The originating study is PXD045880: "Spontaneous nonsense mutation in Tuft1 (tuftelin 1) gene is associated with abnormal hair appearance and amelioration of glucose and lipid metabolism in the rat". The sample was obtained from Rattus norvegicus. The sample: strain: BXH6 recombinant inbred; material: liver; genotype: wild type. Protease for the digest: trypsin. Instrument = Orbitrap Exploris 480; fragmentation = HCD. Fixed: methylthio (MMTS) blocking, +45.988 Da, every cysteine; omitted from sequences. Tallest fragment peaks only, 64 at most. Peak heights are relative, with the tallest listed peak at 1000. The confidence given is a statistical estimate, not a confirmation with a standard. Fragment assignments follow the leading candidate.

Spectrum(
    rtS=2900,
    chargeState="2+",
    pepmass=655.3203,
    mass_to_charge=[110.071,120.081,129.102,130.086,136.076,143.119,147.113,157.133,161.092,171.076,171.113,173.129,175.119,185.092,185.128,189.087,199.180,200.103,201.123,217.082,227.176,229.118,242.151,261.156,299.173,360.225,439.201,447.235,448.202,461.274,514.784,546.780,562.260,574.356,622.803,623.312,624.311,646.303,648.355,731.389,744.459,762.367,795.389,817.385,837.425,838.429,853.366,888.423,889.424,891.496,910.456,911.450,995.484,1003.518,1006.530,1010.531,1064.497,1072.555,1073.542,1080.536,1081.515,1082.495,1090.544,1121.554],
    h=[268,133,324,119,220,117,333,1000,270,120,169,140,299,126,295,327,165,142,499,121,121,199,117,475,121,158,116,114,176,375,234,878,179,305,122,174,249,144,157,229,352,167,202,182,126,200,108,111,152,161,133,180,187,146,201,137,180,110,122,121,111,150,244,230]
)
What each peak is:
mz,ion
129.102,y1-H2O
130.086,y1-NH3
147.113,y1
161.092,a2
171.076,b2-H2O
189.087,b2
261.156,y2
360.225,y3
461.274,y4
574.356,y5
744.459,y7
891.496,y8
1006.530,y9
1121.554,y10
Leading candidate: TSDDM(ox)GLLTVNK, 99%
Calculated mass: 1308.6231 Da | Error: +2.2 ppm | Bond coverage: 9 of 11 | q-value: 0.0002 | Protein: Bifunctional epoxide hydrolase 2 (Ephx2, P80299) | Taxon: Rattus norvegicus | Neutral mass: 1308.626 Da | Stretches of unproven order: T1-S2, G6-L7